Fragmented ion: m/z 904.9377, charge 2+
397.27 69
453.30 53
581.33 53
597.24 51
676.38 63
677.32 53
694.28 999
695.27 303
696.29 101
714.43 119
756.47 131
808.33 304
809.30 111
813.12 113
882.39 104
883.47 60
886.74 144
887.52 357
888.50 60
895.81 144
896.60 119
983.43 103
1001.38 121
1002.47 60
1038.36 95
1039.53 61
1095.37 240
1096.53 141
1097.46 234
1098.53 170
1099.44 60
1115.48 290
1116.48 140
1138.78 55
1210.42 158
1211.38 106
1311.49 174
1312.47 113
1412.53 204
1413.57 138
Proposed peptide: IAIVTTDGETNPGSYDR
ID confidence: secure
PTMs: none
Share of listed intensity explained: 85%
Cleavages seen: 11 of 16
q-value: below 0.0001
Measured neutral mass: 1807.861 Da
Marked peaks: y(3) (453.30); y(5) (597.24); y(6) (694.28); y(7) (808.33); y(9) (1038.36); y(10) (1095.37); y(11) (1210.42); y(12) (1311.49); y(13) (1412.53); y(14)²⁺ (756.47); y(15)²⁺ (813.12); b(4) (397.27); b(7) (714.43); b(10) (1001.38); b(11) (1115.48); y(6)-H2O (676.38); b(6)-H2O (581.33); b(9)-H2O (882.39); b(10)-H2O (983.43); b(11)-H2O (1097.46); prec-H2O²⁺ (895.81); y(6) M+1 (695.27); y(7) M+1 (809.30); b(9)-H2O M+1 (883.47); b(10) M+1 (1002.47); y(9) M+1 (1039.53); y(10) M+1 (1096.53); b(11)-H2O M+1 (1098.53); b(11) M+1 (1116.48); y(11) M+1 (1211.38); y(12) M+1 (1312.47); y(13) M+1 (1413.57)

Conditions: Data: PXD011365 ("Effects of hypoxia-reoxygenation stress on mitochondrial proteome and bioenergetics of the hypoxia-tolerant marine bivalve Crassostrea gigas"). Sample source (organism): Magallana gigas. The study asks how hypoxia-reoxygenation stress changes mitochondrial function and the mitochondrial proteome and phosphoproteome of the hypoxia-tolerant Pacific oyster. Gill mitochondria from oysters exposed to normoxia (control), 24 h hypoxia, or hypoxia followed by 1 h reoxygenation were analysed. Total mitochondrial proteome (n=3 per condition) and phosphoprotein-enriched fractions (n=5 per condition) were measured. The enzyme used for digestion was trypsin. Low-resolution MS/MS; allow 0.5 m/z on fragment masses.